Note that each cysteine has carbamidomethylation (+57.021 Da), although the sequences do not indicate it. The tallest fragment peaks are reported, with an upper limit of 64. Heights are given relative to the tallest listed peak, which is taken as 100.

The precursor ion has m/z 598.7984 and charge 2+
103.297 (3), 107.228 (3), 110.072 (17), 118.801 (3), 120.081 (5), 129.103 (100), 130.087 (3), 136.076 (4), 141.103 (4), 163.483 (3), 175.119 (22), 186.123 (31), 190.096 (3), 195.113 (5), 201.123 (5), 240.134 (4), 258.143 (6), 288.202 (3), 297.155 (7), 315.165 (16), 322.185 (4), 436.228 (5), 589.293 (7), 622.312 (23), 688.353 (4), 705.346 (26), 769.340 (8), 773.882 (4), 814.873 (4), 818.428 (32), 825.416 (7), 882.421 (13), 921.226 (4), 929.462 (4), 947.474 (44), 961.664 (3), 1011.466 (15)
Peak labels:
y1	175.119
y2	322.185
y3	436.228
y4	622.312
y5	769.340
y6	882.421
y7	1011.466
b2	186.123
b3	315.165
y5-CH4SO	705.346
y6-CH4SO	818.428
y7-CH4SO	947.474
b3-H2O	297.155
F immonium	120.081
Candidate sequences:
  GKELM[Oxidation]WNFR 0.99
PTMs: oxidation on M5
Precursor error: +1.2 ppm
Explained intensity: 55%
Bonds covered: 7 of 8
Order not fixed by the main ion series: G1-K2

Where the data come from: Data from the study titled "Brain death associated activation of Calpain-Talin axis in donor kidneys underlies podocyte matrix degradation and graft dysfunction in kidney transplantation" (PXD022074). The sample originates from Homo sapiens. Proteins were subjected to digestion with trypsin. These spectra were measured on Q Exactive HF.